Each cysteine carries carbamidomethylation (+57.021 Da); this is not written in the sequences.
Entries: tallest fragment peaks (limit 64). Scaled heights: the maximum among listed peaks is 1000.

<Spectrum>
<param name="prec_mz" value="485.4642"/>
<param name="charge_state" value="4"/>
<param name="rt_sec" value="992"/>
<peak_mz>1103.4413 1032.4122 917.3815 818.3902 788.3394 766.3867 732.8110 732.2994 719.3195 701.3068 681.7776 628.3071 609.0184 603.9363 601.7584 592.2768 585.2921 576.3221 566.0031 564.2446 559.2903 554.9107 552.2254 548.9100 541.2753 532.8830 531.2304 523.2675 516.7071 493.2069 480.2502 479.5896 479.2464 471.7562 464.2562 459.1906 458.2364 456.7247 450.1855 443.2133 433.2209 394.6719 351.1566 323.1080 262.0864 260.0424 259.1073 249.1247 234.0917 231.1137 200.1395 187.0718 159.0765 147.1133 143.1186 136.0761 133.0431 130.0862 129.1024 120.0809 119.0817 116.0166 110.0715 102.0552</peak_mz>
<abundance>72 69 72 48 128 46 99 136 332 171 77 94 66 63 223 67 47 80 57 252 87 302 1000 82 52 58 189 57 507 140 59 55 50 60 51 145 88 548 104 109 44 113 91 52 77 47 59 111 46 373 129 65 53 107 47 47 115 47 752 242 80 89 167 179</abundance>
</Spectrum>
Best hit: EFAKTCVADESHAGCEK
Certainty: confident, 99%
Chemical formula: C79H123N23O30S2; Precursor error: +1.5 ppm; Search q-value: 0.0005; From protein: Albumin (ALB, P02769); Residues: 72-88; Taxon: Bos taurus; Measured neutral mass: 1937.828 Da
Explained peaks:
| m/z | ion |
|---|---|
| 102.0552 | a1 |
| 110.0715 | imm(H) |
| 120.0809 | imm(F) |
| 129.1024 | y1-H2O |
| 130.0862 | y1-NH3 |
| 133.0431 | imm(C(cam)) |
| 147.1133 | y1 |
| 159.0765 | AD-CO internal |
| 187.0718 | AD internal |
| 200.1395 | AK internal |
| 234.0917 | TC-CO internal |
| 249.1247 | a2 |
| 259.1073 | b2-H2O |
| 262.0864 | TC internal |
| 351.1566 | y6 2+ |
| 394.6719 | y7 2+ |
| 450.1855 | y8-H2O 2+ |
| 458.2364 | b4-H2O |
| 459.1906 | y8 2+ |
| 493.2069 | y4 |
| 516.7071 | y9 2+ |
| 531.2304 | y14 3+ |
| 552.2254 | y10 2+ |
| 554.9107 | y15 3+ |
| 559.2903 | b5-H2O |
| 564.2446 | y5 |
| 601.7584 | y11 2+ |
| 603.9363 | y16 3+ |
| 681.7776 | y12 2+ |
| 701.3068 | y6 |
| 719.3195 | b6-H2O |
| 732.2994 | y13 2+ |
| 788.3394 | y7 |
| 818.3902 | b7-H2O |
| 917.3815 | y8 |
| 1032.4122 | y9 |
| 1103.4413 | y10 |

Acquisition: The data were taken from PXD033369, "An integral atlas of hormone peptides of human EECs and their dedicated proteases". This sample is of Homo sapiens origin. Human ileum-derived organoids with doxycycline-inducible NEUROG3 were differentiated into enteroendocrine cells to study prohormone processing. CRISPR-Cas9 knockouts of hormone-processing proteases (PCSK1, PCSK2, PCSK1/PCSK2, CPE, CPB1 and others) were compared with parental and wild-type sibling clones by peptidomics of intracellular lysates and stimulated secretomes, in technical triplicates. Sample conditions: genotype: wild type. Protease treatment was omitted before the peptides were measured. Instrument used: Orbitrap Exploris 480.